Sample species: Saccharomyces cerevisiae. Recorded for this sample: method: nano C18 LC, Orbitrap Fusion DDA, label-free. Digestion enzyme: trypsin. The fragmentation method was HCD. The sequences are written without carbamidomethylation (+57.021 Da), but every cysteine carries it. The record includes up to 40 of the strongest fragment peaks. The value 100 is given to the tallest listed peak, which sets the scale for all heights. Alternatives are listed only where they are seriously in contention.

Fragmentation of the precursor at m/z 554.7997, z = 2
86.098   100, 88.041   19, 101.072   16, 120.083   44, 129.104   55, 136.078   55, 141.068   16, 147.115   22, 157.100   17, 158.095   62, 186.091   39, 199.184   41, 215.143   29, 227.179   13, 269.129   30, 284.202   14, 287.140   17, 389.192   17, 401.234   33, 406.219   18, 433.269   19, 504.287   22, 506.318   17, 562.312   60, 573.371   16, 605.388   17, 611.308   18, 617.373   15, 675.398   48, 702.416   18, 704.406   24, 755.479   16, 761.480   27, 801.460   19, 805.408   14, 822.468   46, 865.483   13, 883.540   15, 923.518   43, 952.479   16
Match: NATFLGVQMK (0.99)
Mods: none | Molecular formula: C49H81N13O14S | Mass error: +9.2 ppm | Matched intensity: 56% | Protein match: Pyruvate decarboxylase isozyme 3 (PDC6, P26263) | Position in protein: 318-327 | Taxon: Saccharomyces cerevisiae | Observed mass: 1107.585 Da | Residues the ladder does not order: N1-A2, G6-V7, Q8-M9
Peak labels: {"86.098": "imm. L/I", "101.072": "imm. Q", "120.083": "imm. F", "129.104": "y1-H2O", "147.115": "y1", "157.100": "internal GV", "158.095": "a2", "186.091": "b2", "269.129": "b3-H2O", "287.140": "b3", "389.192": "y3-NH3", "406.219": "y3", "562.312": "y5", "675.398": "y6", "822.468": "y7", "923.518": "y8"}